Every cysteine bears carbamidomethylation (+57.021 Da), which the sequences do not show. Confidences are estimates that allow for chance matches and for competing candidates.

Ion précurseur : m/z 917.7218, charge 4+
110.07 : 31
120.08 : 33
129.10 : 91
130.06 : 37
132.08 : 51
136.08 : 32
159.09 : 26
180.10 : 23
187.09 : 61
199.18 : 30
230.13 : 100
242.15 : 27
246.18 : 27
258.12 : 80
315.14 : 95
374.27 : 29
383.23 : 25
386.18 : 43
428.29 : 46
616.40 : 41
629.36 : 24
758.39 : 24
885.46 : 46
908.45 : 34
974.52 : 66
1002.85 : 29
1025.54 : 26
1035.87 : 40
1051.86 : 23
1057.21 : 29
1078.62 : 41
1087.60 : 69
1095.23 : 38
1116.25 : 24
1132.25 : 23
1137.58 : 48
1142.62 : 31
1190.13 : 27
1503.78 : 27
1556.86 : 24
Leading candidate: AWGAIM[+15.9949]TEADKVSELHQEVKNNLLNEDLEKVK (90%)
Modifications: oxidation on M6
Formula: C159H259N43O54S
Matched intensity: 53%
Source protein: Protein kinase C and casein kinase substrate in neurons protein 1 (PACSIN1, Q9BY11)
Protein positions: 83-114
Taxon: Homo sapiens
Order not fixed by the main ion series: A1-W2, M6-V12, S13-V19, K20-L23, N25-D27, L28-E29, V31-K32
Assigned peaks:
mz,ion
110.07,Imm-H
129.10,y1-H2O
159.09,Imm-W
230.13,a2
242.15,int GAI
246.18,y2
258.12,b2
315.14,b3
374.27,y3
386.18,b4
616.40,y5
974.52,y8
1057.21,y27³⁺
1087.60,y9
1137.58,y30³⁺
1190.13,y20²⁺
1556.86,y13

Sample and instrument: The specimen is from Homo sapiens. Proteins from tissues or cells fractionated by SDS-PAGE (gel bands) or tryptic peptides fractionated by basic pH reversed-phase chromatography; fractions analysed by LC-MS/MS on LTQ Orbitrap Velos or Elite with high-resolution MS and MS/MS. Recorded for this sample: clinical group: histologically normal; time: adult; material: frontal cortex; extract: basic reversed-phase peptide fractionation; method: basic reversed-phase fractionation, LTQ Orbitrap Elite; fraction: 03. The digest was prepared with trypsin. Precursor fragmentation: HCD.